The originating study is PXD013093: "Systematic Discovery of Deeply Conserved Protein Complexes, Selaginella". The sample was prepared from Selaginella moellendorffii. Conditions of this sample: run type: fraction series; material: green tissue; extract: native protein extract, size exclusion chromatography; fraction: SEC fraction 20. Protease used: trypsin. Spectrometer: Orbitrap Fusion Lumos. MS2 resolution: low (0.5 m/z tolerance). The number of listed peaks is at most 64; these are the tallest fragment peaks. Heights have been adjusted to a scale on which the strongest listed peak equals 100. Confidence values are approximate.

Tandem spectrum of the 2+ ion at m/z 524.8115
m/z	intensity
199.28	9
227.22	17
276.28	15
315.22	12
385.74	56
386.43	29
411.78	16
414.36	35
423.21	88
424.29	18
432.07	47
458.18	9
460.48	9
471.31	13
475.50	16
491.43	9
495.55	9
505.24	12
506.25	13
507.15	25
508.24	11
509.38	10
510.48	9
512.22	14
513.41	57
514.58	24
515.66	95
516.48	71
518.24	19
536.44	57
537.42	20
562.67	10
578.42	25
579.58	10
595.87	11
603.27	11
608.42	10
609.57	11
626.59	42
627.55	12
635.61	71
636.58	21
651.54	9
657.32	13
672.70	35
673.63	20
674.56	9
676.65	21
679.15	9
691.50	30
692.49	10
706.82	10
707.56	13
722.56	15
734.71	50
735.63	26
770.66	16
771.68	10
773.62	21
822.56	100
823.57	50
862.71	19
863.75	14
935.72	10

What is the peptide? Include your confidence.
- VSQVVLFTR - 99%

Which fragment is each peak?
prec-H2O(2+) 515.66
y3 423.21
y5 635.61
y4 536.44
b5 513.41
y6 734.71
y7(2+) 432.07
b6 626.59
b4 414.36
y6+i 735.63
b5+i 514.58
b7 773.62
y5+i 636.58
y4+i 537.42
y7 862.71
y3+i 424.29
y8(2+) 475.50
y2 276.28
b3 315.22
b6+i 627.55
b6-NH3 609.57
b6-H2O 608.42

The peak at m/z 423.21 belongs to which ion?
Peak m/z 423.21 -> y3: the last 3 residues (FTR), charge 1+.

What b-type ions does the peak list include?
b3, b4, b5, b6 and b7.

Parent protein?
long-chain-alcohol oxidase (SELMODRAFT_116855, D8SH84), residues 484 to 492 (not unique: other genes encoding it, 2).

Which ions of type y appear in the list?
y2, y3, y4, y5, y6, y7 and y8.